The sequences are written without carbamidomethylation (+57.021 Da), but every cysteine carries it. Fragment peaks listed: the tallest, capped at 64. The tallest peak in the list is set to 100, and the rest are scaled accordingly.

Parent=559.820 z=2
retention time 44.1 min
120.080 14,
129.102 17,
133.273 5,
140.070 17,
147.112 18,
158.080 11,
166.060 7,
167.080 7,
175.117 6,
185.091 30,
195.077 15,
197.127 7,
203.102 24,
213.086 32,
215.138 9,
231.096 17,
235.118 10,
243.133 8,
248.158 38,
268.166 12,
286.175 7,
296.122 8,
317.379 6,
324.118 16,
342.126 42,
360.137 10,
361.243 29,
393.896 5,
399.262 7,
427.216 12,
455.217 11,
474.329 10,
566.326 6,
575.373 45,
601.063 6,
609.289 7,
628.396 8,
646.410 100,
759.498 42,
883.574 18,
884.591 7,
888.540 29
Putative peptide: ETELATLLTK (very high, 99%)
PTMs: none; Calculated monoisotopic mass: 1117.6231 Da; Share of listed intensity explained: 70%; Cleavages seen: 8 of 9; Taxon: Caenorhabditis elegans; Order not fixed by the main ion series: E1-T2
Ions assigned: 147.112: y1, 248.158: y2, 361.243: y3, 474.329: y4, 575.373: y5, 646.410: y6, 759.498: y7, 888.540: y8, 231.096: b2, 360.137: b3, 129.102: y1-H2O, 628.396: y6-H2O, 213.086: b2-H2O, 342.126: b3-H2O, 455.217: b4-H2O, 203.102: a2, 197.127: internal TL-H2O, 215.138: internal TL, 243.133: internal EL, 268.166: internal LAT-H2O, 286.175: internal LAT

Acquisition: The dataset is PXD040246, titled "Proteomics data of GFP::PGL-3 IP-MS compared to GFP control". Biological source: Caenorhabditis elegans. Conditions of this sample: material: embryos; treatment: heat stress (26 °C); extract: GFP-Trap immunoprecipitation. The sample was digested using trypsin. Spectra from Orbitrap Exploris 480, fragmentation method HCD.